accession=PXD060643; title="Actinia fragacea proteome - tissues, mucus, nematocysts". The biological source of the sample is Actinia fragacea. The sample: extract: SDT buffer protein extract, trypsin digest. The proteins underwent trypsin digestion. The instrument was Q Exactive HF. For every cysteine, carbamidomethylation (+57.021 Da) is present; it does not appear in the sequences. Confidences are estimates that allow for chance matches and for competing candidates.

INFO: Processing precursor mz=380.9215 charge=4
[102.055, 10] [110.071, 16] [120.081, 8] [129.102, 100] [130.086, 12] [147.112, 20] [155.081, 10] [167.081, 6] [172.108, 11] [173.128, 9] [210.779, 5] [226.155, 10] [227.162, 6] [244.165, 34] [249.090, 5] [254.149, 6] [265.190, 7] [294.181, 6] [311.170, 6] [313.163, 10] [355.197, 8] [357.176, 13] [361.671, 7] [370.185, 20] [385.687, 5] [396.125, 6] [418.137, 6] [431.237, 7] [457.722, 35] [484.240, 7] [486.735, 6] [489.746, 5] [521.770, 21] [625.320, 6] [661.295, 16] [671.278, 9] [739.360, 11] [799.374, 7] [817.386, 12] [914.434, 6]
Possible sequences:
1. M(ox)TM(ox)EGTVNGHHFK (very high, 99%)
PTMs: oxidation on M1 and oxidation on M3; Elemental formula: C63H97N19O21S2; Bonds covered: 7 of 12; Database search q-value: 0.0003; Order not shown by the fragments: M1-T2, E4-V7, G9-H10
Marked peaks: 102.055 immonium E | 110.071 immonium H | 120.081 immonium F | 129.102 y1-H2O | 130.086 y1-NH3 | 147.112 y1 | 249.090 b2 | 294.181 y2 | 313.163 y5++ | 361.671 y6-NH3++ | 370.185 y6++ | 396.125 b3 | 431.237 y3 | 489.746 y9-H2O++ | 625.320 y5 | 739.360 y6